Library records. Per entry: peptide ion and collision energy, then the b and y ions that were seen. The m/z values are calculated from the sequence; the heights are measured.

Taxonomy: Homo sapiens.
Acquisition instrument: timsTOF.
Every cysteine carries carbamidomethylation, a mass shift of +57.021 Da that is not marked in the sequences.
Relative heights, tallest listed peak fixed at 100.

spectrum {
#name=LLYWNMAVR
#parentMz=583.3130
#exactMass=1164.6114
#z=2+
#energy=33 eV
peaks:
1052.535   17% [y8]
991.507   29% [b8]
939.451   42% [y7]
776.387   100% [y6]
690.361   35% [b5]
590.308   41% [y5]
476.265   31% [y4]
345.224   27% [y3]
}

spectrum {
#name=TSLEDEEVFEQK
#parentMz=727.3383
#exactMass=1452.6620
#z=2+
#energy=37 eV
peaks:
1152.505   75% [y9]
1023.463   75% [y8]
908.436   72% [y7]
804.326   22% [b7]
779.393   100% [y6]
675.283   71% [b6]
650.351   11% [y5]
551.282   61% [y4]
431.214   65% [b4]
404.214   91% [y3]
}

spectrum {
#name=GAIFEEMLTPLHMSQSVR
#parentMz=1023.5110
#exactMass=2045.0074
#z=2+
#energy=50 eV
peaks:
1268.678   38% [y11]
1155.594   100% [y10]
1089.529   9% [b10]
1054.546   70% [y9]
992.476   42% [b9]
891.428   31% [b8]
844.409   55% [y7]
778.344   55% [b7]
707.350   76% [y6]
647.304   37% [b6]
576.310   43% [y5]
518.261   50% [b5]
489.278   20% [y4]
389.218   70% [b4]
}

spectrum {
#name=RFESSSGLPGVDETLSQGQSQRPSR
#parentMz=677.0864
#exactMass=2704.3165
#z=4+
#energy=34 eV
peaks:
1018.495   37% [b10]
921.459   61% [y17^2+]
872.932   67% [y16^2+]
864.421   43% [b8]
844.422   34% [y15^2+]
794.887   60% [y14^2+]
751.337   16% [b7]
737.374   61% [y13^2+]
694.315   28% [b6]
672.853   100% [y12^2+]
622.329   42% [y11^2+]
565.787   55% [y10^2+]
509.751   66% [b10^2+]
}

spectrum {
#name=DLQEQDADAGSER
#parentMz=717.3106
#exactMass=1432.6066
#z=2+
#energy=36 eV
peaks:
1077.444   40% [y10]
948.402   64% [y9]
820.343   78% [y8]
729.305   100% [b6]
705.316   98% [y7]
448.215   47% [y4]
}

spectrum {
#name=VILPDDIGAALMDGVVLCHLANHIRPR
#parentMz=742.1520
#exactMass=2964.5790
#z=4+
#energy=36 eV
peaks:
1100.583   69% [y20^2+]
1036.554   38% [y18^2+]
1001.035   92% [y17^2+]
965.530   85% [b10]
944.493   65% [y16^2+]
878.973   99% [y15^2+]
823.456   79% [b8]
821.460   87% [y14^2+]
766.435   10% [b7]
743.415   92% [y12^2+]
693.880   76% [y11^2+]
653.350   84% [b6]
637.338   98% [y10^2+]
326.244   100% [b3]
}

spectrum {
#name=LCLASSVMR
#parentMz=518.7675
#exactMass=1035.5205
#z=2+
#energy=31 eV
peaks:
923.444   31% [y8]
763.413   100% [y7]
731.376   11% [b7]
650.329   84% [y6]
579.292   61% [y5]
492.260   29% [y4]
458.243   20% [b4]
405.228   15% [y3]
387.206   24% [b3]
274.122   25% [b2]
}

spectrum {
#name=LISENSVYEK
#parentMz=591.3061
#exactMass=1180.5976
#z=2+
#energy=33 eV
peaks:
1068.521   16% [y9]
955.437   100% [y8]
868.405   32% [y7]
743.393   15% [b7]
739.362   59% [y6]
625.319   6% [y5]
538.287   26% [y4]
439.219   26% [y3]
}

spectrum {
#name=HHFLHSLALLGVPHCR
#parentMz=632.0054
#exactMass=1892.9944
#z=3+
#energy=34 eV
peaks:
1056.574   22% [b9]
951.519   45% [y8]
943.490   19% [b8]
878.975   9% [y15^2+]
872.453   43% [b7]
838.435   41% [y7]
810.446   46% [y14^2+]
725.351   100% [y6]
668.330   19% [y5]
613.843   35% [b11^2+]
569.261   76% [y4]
535.278   47% [b4]
528.791   63% [b9^2+]
472.248   72% [b8^2+]
436.730   89% [b7^2+]
422.194   45% [b3]
380.188   35% [b6^2+]
335.150   73% [y2]
}